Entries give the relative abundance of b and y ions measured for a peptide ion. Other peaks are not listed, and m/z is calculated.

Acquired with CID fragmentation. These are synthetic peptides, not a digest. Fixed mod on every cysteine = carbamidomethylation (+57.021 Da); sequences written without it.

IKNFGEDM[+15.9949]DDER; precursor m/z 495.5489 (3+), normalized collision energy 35
[
1. 686.278;100 y11++
2. 534.215;69 y4
3. 304.162;56 y2
4. 591.243;50 b10++
5. 398.643;48 y6++
6. 622.230;37 y10++
7. 402.698;28 b7++
8. 689.362;28 b6
9. 476.216;24 b8++
10. 419.188;23 y3
11. 796.278;22 y6
12. 341.129;20 y5++
13. 565.209;20 y9++
14. 681.251;17 y5
15. 242.186;14 b2
16. 463.164;14 y7++
17. 804.389;9 b7
18. 356.229;8 b3
19. 503.298;8 b4
20. 345.184;7 b6++
21. 560.319;7 b5
22. 982.342;6 y8
23. 175.119;5 y1
24. 655.764;5 b11++
25. 267.611;1 y4++
]

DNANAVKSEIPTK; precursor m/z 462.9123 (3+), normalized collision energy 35
[
1. 579.330;100 y11++
2. 451.271;84 y8++
3. 486.790;34 y9++
4. 543.811;30 y10++
5. 401.737;26 y7++
6. 345.213;22 y3
7. 230.077;19 b2
8. 674.372;11 y6
9. 636.351;6 y12++
10. 301.114;5 b3
11. 585.263;5 b6
12. 587.340;5 y5
13. 458.297;4 y4
14. 521.762;4 b10++
15. 570.288;4 b11++
16. 620.812;4 b12++
17. 337.690;3 y6++
18. 147.113;2 y1
19. 173.110;2 y3++
20. 248.160;2 y2
21. 357.182;2 b7++
22. 400.698;2 b8++
23. 415.157;2 b4
24. 486.194;2 b5
25. 229.652;1 y4++
]

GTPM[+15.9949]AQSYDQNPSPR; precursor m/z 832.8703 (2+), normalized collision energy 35
[
1. 753.836;100 y13++
2. 456.257;17 y4
3. 1063.480;14 y9
4. 570.299;10 y5
5. 1191.539;10 y10
6. 698.358;8 y6
7. 813.385;7 y7
8. 1209.484;7 b11
9. 976.448;6 y8
10. 1262.576;5 y11
11. 1095.441;4 b10
12. 967.383;3 b9
13. 272.172;2 y2
14. 602.260;2 b6
15. 1393.569;2 b13
16. 1409.611;2 y12
17. 852.356;1 b8
]

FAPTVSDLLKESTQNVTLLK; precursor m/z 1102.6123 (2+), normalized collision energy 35
[
1. 993.560;100 y18++
2. 1132.621;42 y10
3. 1260.716;42 y11
4. 1003.578;32 y9
5. 1373.800;23 y12
6. 1688.943;22 y15
7. 1486.884;20 y13
8. 916.546;14 y8
9. 1029.560;13 b19++
10. 1072.604;13 b10
11. 1201.646;13 b11
12. 944.509;12 b9
13. 474.329;8 y4
14. 831.425;8 b8
15. 1288.678;8 b12
16. 1730.896;8 b16
17. 687.440;7 y6
18. 1601.911;7 y14
19. 815.499;6 y7
20. 844.975;6 y15++
21. 894.509;6 y16++
22. 1517.785;6 b14
23. 865.952;5 b16++
24. 573.397;4 y5
25. 1029.078;4 y19++
26. 373.281;3 y3
27. 516.282;3 b5
28. 718.341;3 b7
29. 816.417;3 b15++
30. 973.017;3 b18++
31. 1389.726;3 b13
32. 1831.944;3 b17
33. 1945.028;3 b18
34. 417.213;2 b4
35. 566.814;2 y10++
36. 603.314;2 b6
37. 743.946;2 y13++
38. 759.396;2 b14++
39. 801.459;2 y14++
40. 1631.828;2 b15
41. 630.862;1 y11++
42. 644.843;1 b12++
43. 1788.011;1 y16
44. 1889.059;1 y17
]

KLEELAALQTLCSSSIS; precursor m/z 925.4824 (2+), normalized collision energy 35
[
1. 868.514;100 b8
2. 996.572;64 b9
3. 755.430;60 b7
4. 854.392;55 y8
5. 982.451;53 y9
6. 1210.704;45 b11
7. 684.393;41 b6
8. 872.961;38 b16++
9. 1095.535;30 y10
10. 816.419;28 b15++
11. 640.261;21 y6
12. 1097.620;19 b10
13. 613.356;18 b5
14. 1370.735;18 b12
15. 753.345;16 y7
16. 1166.572;16 y11
17. 685.871;13 b12++
18. 1237.609;9 y12
19. 500.271;8 b4
20. 729.387;7 b13++
21. 772.903;7 b14++
22. 1457.767;7 b13
23. 1544.799;7 b14
24. 480.230;5 y5
25. 1350.693;5 y13
26. 371.229;3 b3
27. 498.790;3 b9++
28. 393.198;2 y4
29. 549.314;2 b10++
30. 1479.736;2 y14
31. 1608.779;2 y15
32. 1631.831;2 b15
]

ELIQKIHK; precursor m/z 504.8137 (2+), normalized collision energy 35
[
1. 397.256;100 y3
2. 653.409;73 y5
3. 383.750;64 y6++
4. 243.134;55 b2
5. 440.292;45 y7++
6. 766.493;45 y6
7. 525.351;36 y4
8. 612.372;27 b5
9. 327.208;18 y5++
10. 431.761;18 b7++
11. 484.277;18 b4
12. 862.515;18 b7
13. 356.218;9 b3
]